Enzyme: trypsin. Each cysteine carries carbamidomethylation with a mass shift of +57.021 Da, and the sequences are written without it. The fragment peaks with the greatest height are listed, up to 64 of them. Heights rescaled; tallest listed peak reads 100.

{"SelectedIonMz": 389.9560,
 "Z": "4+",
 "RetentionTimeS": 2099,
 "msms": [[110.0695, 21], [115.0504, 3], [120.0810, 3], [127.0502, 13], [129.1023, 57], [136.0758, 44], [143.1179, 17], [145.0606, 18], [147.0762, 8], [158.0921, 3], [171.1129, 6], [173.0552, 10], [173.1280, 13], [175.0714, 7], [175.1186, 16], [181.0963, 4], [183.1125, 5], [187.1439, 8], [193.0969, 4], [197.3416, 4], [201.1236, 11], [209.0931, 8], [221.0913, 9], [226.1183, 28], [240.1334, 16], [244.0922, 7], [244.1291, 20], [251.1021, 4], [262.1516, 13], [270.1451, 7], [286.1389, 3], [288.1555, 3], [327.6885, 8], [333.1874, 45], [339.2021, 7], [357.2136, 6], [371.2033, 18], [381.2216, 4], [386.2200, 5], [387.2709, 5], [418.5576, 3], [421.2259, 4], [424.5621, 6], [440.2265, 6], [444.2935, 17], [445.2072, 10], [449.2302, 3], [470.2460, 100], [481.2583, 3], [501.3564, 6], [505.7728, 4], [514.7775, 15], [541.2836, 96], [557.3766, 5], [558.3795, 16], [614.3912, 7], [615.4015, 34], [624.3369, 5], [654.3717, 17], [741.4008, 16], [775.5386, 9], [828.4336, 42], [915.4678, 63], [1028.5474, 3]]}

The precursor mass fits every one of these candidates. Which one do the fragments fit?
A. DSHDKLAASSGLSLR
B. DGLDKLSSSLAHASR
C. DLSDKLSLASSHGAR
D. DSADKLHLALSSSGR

Option B.

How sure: secure, 99%
What each peak is: 110.0695: imm(H), 143.1179: internal GL-CO, 145.0606: a2, 147.0762: internal SS-CO, 158.0921: y1-NH3, 171.1129: internal GL, 173.0552: b2, 173.1280: internal LS-CO, 175.0714: internal SS, 175.1186: y1, 181.0963: y5^3, 183.1125: internal LS-H2O, 201.1236: internal LS, 244.1291: internal DK, 262.1516: y2, 270.1451: internal LSS-H2O, 286.1389: b3, 288.1555: internal LSS, 327.6885: y6^2, 333.1874: y3, 357.2136: internal LDK, 371.2033: y7^2, 386.2200: y11^3, 424.5621: y12^3, 449.2302: y9-H2O^2, 470.2460: y4, 481.2583: y14^3, 505.7728: y10-H2O^2, 514.7775: y10^2, 541.2836: y5, 624.3369: b6-H2O, 654.3717: y6, 741.4008: y7, 828.4336: y8, 915.4678: y9, 1028.5474: y10